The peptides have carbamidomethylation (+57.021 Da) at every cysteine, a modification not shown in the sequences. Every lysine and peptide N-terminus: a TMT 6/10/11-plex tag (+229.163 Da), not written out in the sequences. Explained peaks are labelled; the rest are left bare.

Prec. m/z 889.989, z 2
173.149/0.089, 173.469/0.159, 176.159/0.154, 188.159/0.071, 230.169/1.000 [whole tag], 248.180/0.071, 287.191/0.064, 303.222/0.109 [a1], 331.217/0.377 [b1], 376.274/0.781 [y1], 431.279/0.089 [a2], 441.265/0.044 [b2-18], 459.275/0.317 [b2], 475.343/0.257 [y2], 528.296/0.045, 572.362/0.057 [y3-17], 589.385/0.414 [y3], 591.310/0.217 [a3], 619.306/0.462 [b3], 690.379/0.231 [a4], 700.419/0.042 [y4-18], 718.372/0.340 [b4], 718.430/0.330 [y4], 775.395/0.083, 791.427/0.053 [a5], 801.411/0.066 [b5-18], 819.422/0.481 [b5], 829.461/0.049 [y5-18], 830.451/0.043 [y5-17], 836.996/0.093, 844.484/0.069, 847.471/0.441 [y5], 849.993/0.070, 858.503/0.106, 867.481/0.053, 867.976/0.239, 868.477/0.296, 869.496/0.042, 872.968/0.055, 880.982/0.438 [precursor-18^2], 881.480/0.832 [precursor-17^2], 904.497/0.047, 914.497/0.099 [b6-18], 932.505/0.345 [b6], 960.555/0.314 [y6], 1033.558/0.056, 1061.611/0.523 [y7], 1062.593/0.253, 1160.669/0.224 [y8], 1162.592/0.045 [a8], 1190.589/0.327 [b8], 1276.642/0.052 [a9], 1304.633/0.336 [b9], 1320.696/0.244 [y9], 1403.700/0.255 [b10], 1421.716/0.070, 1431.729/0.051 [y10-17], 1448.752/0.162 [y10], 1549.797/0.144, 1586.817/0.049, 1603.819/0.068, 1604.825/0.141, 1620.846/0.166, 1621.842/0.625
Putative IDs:
1. TQCVTLEENVK	confident, 99%
Modified residues: only the fixed ones; Chemical formula: C70[13C]8H133N17[15N]2O25S; Calculated monoisotopic mass: 1777.9650 Da; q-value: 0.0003; From protein: 3-isopropylmalate dehydratase (CTHT_0030240, G0S3Q4); Location: 93-103; Order not shown by the fragments: none

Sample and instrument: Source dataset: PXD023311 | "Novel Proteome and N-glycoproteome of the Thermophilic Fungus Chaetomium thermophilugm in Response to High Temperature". Taxon: Thermochaetoides thermophila. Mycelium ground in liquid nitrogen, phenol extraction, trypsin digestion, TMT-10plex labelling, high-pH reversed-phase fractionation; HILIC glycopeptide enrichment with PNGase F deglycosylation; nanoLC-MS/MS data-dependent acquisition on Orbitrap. Sample conditions: strain: CGMCC 3.17990; material: mycelium; medium: CCM medium; time: 3 days growth; temperature: 30, 50 and 55 °C mixed in one TMT set; fraction: 12. For digestion, trypsin was used. Tandem mass spectra were obtained on Q Exactive Plus by means of HCD fragmentation.